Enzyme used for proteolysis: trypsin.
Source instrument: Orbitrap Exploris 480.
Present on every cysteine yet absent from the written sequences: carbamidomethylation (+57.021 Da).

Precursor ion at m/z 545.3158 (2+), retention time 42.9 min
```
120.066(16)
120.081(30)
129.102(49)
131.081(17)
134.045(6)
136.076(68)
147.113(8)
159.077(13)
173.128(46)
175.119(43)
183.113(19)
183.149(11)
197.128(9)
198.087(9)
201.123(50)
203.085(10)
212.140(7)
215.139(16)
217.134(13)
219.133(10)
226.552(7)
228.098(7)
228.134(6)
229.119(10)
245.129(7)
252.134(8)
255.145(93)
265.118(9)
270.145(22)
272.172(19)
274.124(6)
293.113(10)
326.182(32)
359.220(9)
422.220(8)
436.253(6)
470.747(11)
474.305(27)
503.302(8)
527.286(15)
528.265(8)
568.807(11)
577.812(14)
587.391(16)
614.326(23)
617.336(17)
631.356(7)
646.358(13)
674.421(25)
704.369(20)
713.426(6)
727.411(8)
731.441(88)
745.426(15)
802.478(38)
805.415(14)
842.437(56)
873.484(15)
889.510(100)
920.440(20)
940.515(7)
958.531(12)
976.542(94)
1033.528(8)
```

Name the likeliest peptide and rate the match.
  ISSAGSISVIR (99%)

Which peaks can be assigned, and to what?
- y9, 889.510
- y10, 976.542
- y7, 731.441
- b2, 201.123
- a2, 173.128
- y1, 175.119
- y8, 802.478
- y4, 474.305
- y6, 674.421
- b3-H2O, 270.145
- b2-H2O, 183.113
- internal-SA-CO, 131.081
- y5, 587.391
- internal-SA, 159.077
- y10-H2O, 958.531
- y7-H2O, 713.426
- y9-H2O(2+), 436.253

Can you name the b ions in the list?
b2.

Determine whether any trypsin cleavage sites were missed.
Count: 0.